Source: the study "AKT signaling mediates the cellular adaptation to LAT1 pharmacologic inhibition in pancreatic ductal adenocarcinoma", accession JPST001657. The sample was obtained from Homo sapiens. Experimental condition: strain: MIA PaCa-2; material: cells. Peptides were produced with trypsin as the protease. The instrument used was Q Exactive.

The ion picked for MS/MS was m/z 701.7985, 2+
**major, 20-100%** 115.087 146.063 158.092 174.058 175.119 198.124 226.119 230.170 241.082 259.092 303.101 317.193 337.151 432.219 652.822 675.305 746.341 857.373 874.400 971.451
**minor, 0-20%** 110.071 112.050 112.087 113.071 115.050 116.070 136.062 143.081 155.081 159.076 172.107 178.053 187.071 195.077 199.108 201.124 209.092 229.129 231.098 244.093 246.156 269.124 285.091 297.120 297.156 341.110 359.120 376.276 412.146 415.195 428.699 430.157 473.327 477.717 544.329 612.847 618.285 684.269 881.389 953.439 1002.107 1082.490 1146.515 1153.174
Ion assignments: 112.087 (imm R-17), 115.050 (GG internal), 115.087 (AA-28 internal), 143.081 (AA internal), 146.063 (a1), 158.092 (y1-17), 159.076 (GE-28 internal), 174.058 (b1), 175.119 (y1), 187.071 (GE internal), 198.124 (PQ-28 internal), 226.119 (PQ internal), 229.129 (y2-17), 231.098 (EE-28 internal), 241.082 (EE-18 internal), 244.093 (GGE internal), 246.156 (y2), 259.092 (EE internal), 285.091 (b2-18), 297.156 (PQA internal), 303.101 (b2), 317.193 (y3), 359.120 (GGED internal), 415.195 (y4-17), 428.699 (y9-18^2+), 432.219 (y4), 477.717 (y10-17^2+), 618.285 (y6), 675.305 (y7), 746.341 (y8), 857.373 (y9-17), 874.400 (y9), 953.439 (y10-18), 971.451 (y10), 1082.490 (y11-18)
Possible identities:
1) (ac)-MEEPQAGGEDAAR [firm, 99%]
Modified residues: acetylation on the N-terminus
Precursor error: -0.4 ppm
Explained intensity: 79%
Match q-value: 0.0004
Taxon: Homo sapiens
Precursor neutral mass: 1401.582 Da